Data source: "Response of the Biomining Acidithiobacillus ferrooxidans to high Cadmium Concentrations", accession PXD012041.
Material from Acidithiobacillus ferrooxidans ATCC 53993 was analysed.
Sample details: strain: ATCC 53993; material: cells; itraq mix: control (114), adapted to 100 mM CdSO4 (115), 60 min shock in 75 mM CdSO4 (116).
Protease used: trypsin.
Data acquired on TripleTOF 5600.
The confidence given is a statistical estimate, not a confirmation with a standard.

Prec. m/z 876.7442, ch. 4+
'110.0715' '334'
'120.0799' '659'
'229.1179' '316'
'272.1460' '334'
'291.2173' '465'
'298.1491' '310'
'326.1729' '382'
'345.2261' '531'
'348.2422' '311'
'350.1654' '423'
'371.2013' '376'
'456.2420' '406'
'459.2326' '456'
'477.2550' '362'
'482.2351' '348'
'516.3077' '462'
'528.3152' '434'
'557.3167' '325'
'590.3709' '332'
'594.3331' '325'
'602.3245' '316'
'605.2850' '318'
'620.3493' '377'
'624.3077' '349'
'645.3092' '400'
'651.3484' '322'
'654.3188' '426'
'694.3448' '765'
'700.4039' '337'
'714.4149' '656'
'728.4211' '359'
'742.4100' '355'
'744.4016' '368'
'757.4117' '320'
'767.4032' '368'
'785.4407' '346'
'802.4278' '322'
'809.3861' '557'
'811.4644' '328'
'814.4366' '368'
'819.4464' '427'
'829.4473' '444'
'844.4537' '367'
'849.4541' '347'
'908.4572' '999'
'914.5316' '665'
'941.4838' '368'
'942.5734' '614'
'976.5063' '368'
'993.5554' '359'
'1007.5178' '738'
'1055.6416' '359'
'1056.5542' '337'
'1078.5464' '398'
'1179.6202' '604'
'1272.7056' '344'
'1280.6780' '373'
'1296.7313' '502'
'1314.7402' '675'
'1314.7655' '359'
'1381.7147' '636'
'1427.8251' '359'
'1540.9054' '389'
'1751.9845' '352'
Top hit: (itraq4)-GRVAAETLITTGLIVLAGEITTTAVVDYADVAR (90%)
Modifications: an iTRAQ 4-plex tag on the N-terminus; Elemental formula: C152[13C]3H263N40[15N]O50; Bonds covered: 13 of 32; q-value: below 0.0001; Protein: S-adenosylmethionine synthase (metK, B5EN11); Residues: 39-71; Measured neutral mass: 3502.948 Da
What each peak is: y3 = 345.2261, b9++ = 528.3152, y6 = 694.3448, b13++ = 714.4149, b6 = 728.4211, y7 = 809.3861, b7-H2O = 811.4644, y8 = 908.4572, y9 = 1007.5178, b9 = 1055.6416, y10 = 1078.5464, y11 = 1179.6202, y25-H2O++ = 1272.7056, b12-H2O = 1296.7313, b12 = 1314.7402, y13 = 1381.7147, b13 = 1427.8251, b14 = 1540.9054